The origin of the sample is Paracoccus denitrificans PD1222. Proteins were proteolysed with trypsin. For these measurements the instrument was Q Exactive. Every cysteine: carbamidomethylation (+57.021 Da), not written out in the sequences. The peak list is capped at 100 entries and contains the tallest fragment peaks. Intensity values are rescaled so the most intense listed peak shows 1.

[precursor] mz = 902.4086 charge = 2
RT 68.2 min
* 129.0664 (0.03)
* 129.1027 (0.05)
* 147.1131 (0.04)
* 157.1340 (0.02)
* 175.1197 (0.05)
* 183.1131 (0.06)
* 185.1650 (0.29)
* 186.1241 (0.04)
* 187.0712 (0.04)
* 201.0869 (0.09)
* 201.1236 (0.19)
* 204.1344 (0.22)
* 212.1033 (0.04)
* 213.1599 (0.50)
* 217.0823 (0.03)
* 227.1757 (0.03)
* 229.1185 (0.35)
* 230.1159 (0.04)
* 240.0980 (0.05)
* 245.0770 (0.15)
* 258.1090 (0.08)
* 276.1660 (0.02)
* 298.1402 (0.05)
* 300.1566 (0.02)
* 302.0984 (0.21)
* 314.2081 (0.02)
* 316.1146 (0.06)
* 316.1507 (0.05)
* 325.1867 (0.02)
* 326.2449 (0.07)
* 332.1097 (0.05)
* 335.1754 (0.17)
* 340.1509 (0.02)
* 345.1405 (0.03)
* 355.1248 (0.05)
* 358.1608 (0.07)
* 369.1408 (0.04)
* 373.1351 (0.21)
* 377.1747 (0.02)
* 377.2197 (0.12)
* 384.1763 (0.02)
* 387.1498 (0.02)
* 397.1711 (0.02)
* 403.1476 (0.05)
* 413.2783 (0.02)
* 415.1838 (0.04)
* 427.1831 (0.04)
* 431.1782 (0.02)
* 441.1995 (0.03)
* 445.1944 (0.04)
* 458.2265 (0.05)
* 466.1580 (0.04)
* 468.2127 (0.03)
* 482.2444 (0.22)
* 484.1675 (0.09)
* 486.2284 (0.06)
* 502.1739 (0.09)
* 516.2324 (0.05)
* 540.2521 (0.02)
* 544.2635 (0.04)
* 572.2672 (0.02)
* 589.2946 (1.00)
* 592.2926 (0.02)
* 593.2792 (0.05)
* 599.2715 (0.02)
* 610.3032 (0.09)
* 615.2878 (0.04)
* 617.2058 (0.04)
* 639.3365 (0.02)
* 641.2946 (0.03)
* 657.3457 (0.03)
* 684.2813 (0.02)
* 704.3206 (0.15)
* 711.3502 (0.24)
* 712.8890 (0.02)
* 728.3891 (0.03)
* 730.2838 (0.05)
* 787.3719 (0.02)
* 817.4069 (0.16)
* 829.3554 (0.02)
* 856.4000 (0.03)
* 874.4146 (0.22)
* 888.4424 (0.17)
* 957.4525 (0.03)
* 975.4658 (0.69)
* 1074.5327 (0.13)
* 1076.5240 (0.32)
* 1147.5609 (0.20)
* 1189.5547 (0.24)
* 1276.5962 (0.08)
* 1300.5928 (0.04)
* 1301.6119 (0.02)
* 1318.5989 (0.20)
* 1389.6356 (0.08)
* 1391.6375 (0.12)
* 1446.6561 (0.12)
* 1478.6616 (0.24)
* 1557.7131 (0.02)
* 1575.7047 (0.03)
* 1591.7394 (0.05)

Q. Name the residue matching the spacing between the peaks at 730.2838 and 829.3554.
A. For a gap of 99.0716, the match is valine (V), with residue mass 99.0684.

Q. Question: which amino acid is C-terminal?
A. Lysine, i.e. K.

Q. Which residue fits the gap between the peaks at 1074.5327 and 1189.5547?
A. Taking the difference yields 115.0220, in agreement with aspartate (D), residue mass 115.0269.

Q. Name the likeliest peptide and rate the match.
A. LDEGAEDVTYTQFMGK 99%

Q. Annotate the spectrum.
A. 129.1027 y1-H2O, 147.1131 y1, 186.1241 y2-H2O, 201.1236 a2, 204.1344 y2, 229.1185 b2, 240.0980 int(EGA-H2O), 258.1090 int(EGA), 298.1402 int(DVT-H2O), 302.0984 int(DEG), 316.1146 int(AED), 316.1507 int(DVT), 335.1754 y3, 340.1509 b3-H2O, 358.1608 b3, 373.1351 int(DEGA), 387.1498 int(EGAE), 397.1711 b4-H2O, 415.1838 b4, 445.1944 int(EDVT), 468.2127 b5-H2O, 482.2444 y4, 593.2792 y5-NH3, 610.3032 y5, 711.3502 y6, 730.2838 b7, 829.3554 b8, 856.4000 y7-H2O, 874.4146 y7, 957.4525 y8-H2O, 975.4658 y8, 1074.5327 y9, 1189.5547 y10, 1300.5928 y11-H2O, 1318.5989 y11, 1389.6356 y12, 1446.6561 y13, 1575.7047 y14
Further peaks fit a co-eluting peptide: VLLSDEATSALDPDTTR/2 at m/z 902.45, with 175.1197 y1, 213.1599 b2, 276.1660 y2, 326.2449 b3, 413.2783 b4, 589.2946 y5, 657.3457 b6, 704.3206 y6, 817.4069 y7, 888.4424 y8, 1076.5240 y10, 1147.5609 y11, 1276.5962 y12, 1391.6375 y13, 1478.6616 y14, 1591.7394 y15